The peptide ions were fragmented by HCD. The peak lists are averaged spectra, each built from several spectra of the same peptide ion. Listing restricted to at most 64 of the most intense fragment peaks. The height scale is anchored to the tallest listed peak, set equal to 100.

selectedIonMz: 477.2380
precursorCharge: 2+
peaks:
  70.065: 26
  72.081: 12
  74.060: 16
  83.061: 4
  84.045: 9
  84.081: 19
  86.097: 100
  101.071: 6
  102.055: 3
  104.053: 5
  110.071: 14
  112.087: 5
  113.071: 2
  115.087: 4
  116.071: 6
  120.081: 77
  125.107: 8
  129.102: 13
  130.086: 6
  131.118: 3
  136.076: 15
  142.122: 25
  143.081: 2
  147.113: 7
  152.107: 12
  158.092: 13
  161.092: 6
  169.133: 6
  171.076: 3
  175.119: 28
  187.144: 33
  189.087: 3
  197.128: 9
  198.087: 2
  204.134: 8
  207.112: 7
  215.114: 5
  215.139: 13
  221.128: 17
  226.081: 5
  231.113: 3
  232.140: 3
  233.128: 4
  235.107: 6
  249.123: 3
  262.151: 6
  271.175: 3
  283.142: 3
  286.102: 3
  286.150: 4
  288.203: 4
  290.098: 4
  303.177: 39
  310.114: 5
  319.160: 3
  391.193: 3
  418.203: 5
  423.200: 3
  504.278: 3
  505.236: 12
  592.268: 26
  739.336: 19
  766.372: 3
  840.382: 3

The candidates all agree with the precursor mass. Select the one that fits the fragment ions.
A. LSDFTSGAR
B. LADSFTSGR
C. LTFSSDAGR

The answer is C, LTFSSDAGR.

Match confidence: 0.99
Peaks accounted for: 175.119 (y1), 232.140 (y2), 303.177 (y3), 418.203 (y4), 505.236 (y5), 592.268 (y6), 739.336 (y7), 840.382 (y8), 215.139 (b2), 158.092 (y1-NH3), 215.114 (y2-NH3), 286.150 (y3-NH3), 197.128 (b2-H2O), 187.144 (a2), 207.112 (int(FS-CO)), 221.128 (int(TF-CO)), 231.113 (int(TF-H2O)), 235.107 (int(FS)), 249.123 (int(TF)), 290.098 (int(SSD)), 74.060 (immonium T), 86.097 (immonium L/I), 112.087 (immonium R-NH3), 120.081 (immonium F)